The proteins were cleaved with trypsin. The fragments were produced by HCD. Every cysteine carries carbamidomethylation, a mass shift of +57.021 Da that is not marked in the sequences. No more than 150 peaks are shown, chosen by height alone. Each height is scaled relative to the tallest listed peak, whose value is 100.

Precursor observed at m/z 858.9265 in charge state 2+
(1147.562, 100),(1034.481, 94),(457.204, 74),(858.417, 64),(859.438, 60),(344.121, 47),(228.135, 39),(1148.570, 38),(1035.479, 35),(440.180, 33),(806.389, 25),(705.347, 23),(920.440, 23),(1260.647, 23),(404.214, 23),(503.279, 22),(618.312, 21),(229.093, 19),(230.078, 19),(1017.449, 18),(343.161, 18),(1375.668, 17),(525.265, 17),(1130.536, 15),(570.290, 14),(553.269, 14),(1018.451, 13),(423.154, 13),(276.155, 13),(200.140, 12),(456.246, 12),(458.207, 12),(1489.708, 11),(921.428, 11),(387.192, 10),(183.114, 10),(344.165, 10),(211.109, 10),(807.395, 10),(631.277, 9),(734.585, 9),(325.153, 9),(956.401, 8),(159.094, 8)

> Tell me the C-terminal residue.
Lysine, K.

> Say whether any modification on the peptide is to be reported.
No, nothing to report.

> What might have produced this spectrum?
1. INNDIINNTSDVQEK, secure

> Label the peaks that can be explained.
  276.16 y2
  404.21 y3
  503.28 y4
  618.31 y5
  705.35 y6
  806.39 y7
  920.44 y8
  1034.48 y9
  1147.56 y10
  1260.65 y11
  1375.67 y12
  1489.71 y13
  228.14 b2
  457.20 b4
  570.29 b5
  387.19 y3-NH3
  1017.45 y9-NH3
  1130.54 y10-NH3
  211.11 b2-NH3
  325.15 b3-NH3
  440.18 b4-NH3
  553.27 b5-NH3
  200.14 a2
  229.09 int(NN)
  230.08 int(ND)
  343.16 int(NDI)
  344.12 int(NND)
  456.25 int(NDII)
  458.21 b4 iso1
  807.40 y7 iso1
  1018.45 y9-NH3 iso1
  1035.48 y9 iso1
  1148.57 y10 iso1

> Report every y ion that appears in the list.
y2, y3, y4, y5, y6, y7, y8, y9, y10, y11, y12 and y13.